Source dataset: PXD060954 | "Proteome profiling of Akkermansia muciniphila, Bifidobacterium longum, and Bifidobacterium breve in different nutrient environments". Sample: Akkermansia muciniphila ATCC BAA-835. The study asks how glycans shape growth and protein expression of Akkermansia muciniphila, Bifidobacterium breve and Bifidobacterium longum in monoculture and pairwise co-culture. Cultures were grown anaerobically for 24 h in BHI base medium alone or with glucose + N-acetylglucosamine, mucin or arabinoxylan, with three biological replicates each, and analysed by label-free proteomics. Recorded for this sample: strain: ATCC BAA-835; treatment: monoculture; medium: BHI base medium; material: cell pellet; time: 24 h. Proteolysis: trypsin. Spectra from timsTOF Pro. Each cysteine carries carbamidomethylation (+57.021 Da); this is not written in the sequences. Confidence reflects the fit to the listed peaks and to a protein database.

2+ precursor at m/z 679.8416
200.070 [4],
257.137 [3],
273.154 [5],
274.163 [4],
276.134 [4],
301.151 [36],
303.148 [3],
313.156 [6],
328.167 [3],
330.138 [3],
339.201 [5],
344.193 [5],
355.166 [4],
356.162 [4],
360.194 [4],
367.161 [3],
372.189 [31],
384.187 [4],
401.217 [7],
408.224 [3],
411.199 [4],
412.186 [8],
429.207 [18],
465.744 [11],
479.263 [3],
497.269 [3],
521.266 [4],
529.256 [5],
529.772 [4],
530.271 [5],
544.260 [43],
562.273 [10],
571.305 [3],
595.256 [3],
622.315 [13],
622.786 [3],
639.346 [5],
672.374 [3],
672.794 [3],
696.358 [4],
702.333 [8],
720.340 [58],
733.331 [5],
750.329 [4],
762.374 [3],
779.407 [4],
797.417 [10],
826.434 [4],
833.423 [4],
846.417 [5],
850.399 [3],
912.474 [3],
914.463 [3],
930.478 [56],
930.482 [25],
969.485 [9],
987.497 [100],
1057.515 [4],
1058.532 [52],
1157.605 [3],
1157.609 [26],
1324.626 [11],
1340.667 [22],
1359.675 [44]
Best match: SNVAGPLGTW[+15.9949]NAR, probability 0.90
Modifications: oxidation on W10; Molecular formula: C58H91N19O19; Monoisotopic mass: 1357.6739 Da; Precursor mass error: -3.8 ppm; Share of listed intensity explained: 69%; Bond coverage: 9 of 12; Organism: Akkermansia muciniphila; Precursor neutral mass: 1357.669 Da
Ion assignments:
200.070 [4] <unknown>,
257.137 [3] <unknown>,
273.154 [5] <a3>,
274.163 [4] <unknown>,
276.134 [4] <unknown>,
301.151 [36] <b3>,
303.148 [3] <unknown>,
313.156 [6] <unknown>,
328.167 [3] <unknown>,
330.138 [3] <unknown>,
339.201 [5] <internal-AGPL>,
344.193 [5] <a4>,
355.166 [4] <b4-NH3>,
356.162 [4] <unknown>,
360.194 [4] <y3>,
367.161 [3] <unknown>,
372.189 [31] <b4>,
384.187 [4] <unknown>,
401.217 [7] <unknown>,
408.224 [3] <unknown>,
411.199 [4] <b5-H2O>,
412.186 [8] <b5-NH3>,
429.207 [18] <b5>,
465.744 [11] <y8^2+>,
479.263 [3] <unknown>,
497.269 [3] <unknown>,
521.266 [4] <y10-NH3^2+>,
529.256 [5] <unknown>,
529.772 [4] <y10^2+>,
530.271 [5] <y10^2+ isotope>,
544.260 [43] <y4-H2O>,
562.273 [10] <y4>,
571.305 [3] <unknown>,
595.256 [3] <unknown>,
622.315 [13] <b7-NH3>,
622.786 [3] <unknown>,
639.346 [5] <b7>,
672.374 [3] <unknown>,
672.794 [3] <unknown>,
696.358 [4] <b8>,
702.333 [8] <y6-H2O>,
720.340 [58] <y6>,
733.331 [5] <unknown>,
750.329 [4] <unknown>,
762.374 [3] <unknown>,
779.407 [4] <b9-H2O>,
797.417 [10] <b9>,
826.434 [4] <unknown>,
833.423 [4] <y7>,
846.417 [5] <unknown>,
850.399 [3] <unknown>,
912.474 [3] <y8-H2O>,
914.463 [3] <unknown>,
930.478 [56] <y8>,
930.482 [25] <unknown>,
969.485 [9] <y9-H2O>,
987.497 [100] <y9>,
1057.515 [4] <unknown>,
1058.532 [52] <y10>,
1157.605 [3] <y11>,
1157.609 [26] <unknown>,
1324.626 [11] <unknown>,
1340.667 [22] <unknown>,
1359.675 [44] <unknown>